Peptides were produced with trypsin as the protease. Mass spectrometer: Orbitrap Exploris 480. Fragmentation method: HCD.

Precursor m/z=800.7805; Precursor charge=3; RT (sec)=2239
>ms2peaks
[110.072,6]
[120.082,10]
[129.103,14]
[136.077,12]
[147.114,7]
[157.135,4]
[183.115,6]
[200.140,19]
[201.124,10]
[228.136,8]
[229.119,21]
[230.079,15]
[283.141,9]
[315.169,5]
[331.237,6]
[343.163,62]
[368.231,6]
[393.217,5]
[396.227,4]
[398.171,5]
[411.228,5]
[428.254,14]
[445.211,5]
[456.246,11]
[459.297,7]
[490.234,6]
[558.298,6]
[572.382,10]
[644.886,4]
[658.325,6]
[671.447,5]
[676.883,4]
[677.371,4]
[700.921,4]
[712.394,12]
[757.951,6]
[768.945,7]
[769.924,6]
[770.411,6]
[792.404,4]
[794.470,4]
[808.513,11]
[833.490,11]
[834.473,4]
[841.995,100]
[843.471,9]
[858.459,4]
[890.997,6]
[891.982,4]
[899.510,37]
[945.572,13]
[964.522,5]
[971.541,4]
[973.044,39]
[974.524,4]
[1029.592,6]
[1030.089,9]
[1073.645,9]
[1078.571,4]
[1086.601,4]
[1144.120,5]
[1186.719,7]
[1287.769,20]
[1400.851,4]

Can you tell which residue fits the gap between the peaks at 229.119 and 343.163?
The spacing of 114.044 matches asparagine (N), whose residue mass is 114.043.

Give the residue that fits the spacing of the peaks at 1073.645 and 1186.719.
Peak-to-peak difference 113.074; matches leucine or isoleucine (L/I), residue mass 113.084.

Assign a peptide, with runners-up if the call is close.
#1 IDNLFDPANITLQHHVLQALK 99%

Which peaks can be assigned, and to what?
Imm-H = 110.072, Imm-F = 120.082, y1-18 = 129.103, y1 = 147.114, internal NL-28 = 200.140, a2 = 201.124, internal NL = 228.136, b2 = 229.119, internal DN = 230.079, internal PAN = 283.141, a3 = 315.169, y3 = 331.237, b3 = 343.163, internal PANI = 396.227, internal DPAN = 398.171, a4 = 428.254, b4 = 456.246, y4 = 459.297, internal DNLF = 490.234, y5 = 572.382, y6 = 671.447, y12^2 = 700.921, y13^2 = 757.951, y7 = 808.513, y15-17^2 = 833.490, y15^2 = 841.995, y16-17^2 = 890.997, y16^2 = 899.510, y8 = 945.572, y17-17^2 = 964.522, y17^2 = 973.044, y18^2 = 1029.592, y18^2 isotope = 1030.089, y9 = 1073.645, y19^2 = 1086.601, y20^2 = 1144.120, y10 = 1186.719, y11 = 1287.769, y12 = 1400.851

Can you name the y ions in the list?
y1, y3, y4, y5, y6, y7, y8, y9, y10, y11, y12, y13, y15, y16, y17, y18, y19 and y20.